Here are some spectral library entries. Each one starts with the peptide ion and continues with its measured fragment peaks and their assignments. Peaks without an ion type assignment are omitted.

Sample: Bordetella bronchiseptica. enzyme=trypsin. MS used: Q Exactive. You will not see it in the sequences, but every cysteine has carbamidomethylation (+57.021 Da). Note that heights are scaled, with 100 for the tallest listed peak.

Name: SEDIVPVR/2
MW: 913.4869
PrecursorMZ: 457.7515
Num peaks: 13
102.056 20 imm E
112.088 11 imm R-NH3
158.093 15 y1-NH3
175.119 100 y1
189.087 83 a2
217.082 64 b2
332.109 60 b3
354.214 43 y3-NH3
371.240 75 y3
453.285 13 y4-NH3
470.307 61 y4
583.391 40 y5
698.424 84 y6
Est. probability: 0.99

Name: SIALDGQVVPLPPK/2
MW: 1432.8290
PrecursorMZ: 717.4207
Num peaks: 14
101.072 14 imm Q
129.102 41 y1-H2O
147.113 16 y1
173.129 70 a2
183.113 8 b2-H2O
201.123 73 b2
244.165 24 y2
272.161 44 b3
341.219 100 y3
357.178 8 internal ALDG
551.353 24 y5
650.421 10 y6
934.570 10 y9
1049.583 13 y10
Est. probability: 0.99

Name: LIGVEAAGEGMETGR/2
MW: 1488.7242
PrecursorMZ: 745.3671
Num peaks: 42
102.055 5 imm E
112.087 3 imm R-NH3
129.102 39 internal GV-CO
157.097 23 internal GV
158.092 4 y1-NH3
171.113 6 internal IG
173.092 3 internal EA-CO
175.119 14 y1
187.071 4 internal GE
199.180 100 a2
201.087 6 internal EA
201.122 3 internal VE-CO
227.175 48 b2
229.118 5 internal VE
232.141 7 y2
244.092 2 internal GEG
258.108 2 internal AGE
270.180 5 internal IGV
272.125 3 internal EAA
284.196 57 b3
286.139 16 internal GVE
300.154 4 internal VEA
316.161 2 y3-NH3
329.146 2 internal EAAG
333.187 17 y3
355.269 18 a4
357.176 11 internal GVEA
371.191 2 internal VEAA
383.264 4 b4
399.221 7 internal IGVE
462.233 5 y4
593.270 4 y5
650.292 35 y6
779.331 9 y7
836.354 62 y8
907.392 51 y9
960.415 2 y10-H2O
978.430 56 y10
1089.466 8 y11-H2O
1107.472 67 y11
1245.547 3 y13-H2O
1263.563 61 y13
Est. probability: 0.99

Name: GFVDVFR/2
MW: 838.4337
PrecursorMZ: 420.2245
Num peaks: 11
120.081 100 imm F
158.092 4 y1-NH3
175.119 20 y1
177.102 66 a2
187.107 7 internal VD-CO
205.098 15 b2
215.101 6 internal VD
305.160 14 y2-NH3
322.187 5 y2
536.280 28 y4
635.353 23 y5
Est. probability: 0.99

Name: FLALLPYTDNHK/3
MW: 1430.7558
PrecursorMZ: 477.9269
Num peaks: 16
110.071 11 imm H
120.081 100 imm F
130.086 4 y1-NH3
136.076 11 imm Y
157.134 20 internal LA-CO
185.129 25 internal LA
233.165 26 a2
261.160 12 b2
266.160 5 y2-H2O
284.172 5 y2
298.210 4 internal LAL
332.198 5 b3
398.213 7 y3
437.702 6 y7++
614.289 8 y5
874.403 13 y7
Est. probability: 0.99

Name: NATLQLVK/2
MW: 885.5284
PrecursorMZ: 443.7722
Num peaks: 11
101.071 31 imm Q
129.102 40 y1-H2O
130.086 52 y1-NH3
147.113 54 y1
158.092 100 a2
186.088 35 b2
343.198 28 internal TLQ
359.263 19 y3
487.325 16 y4
600.405 22 y5
701.465 25 y6
Est. probability: 0.99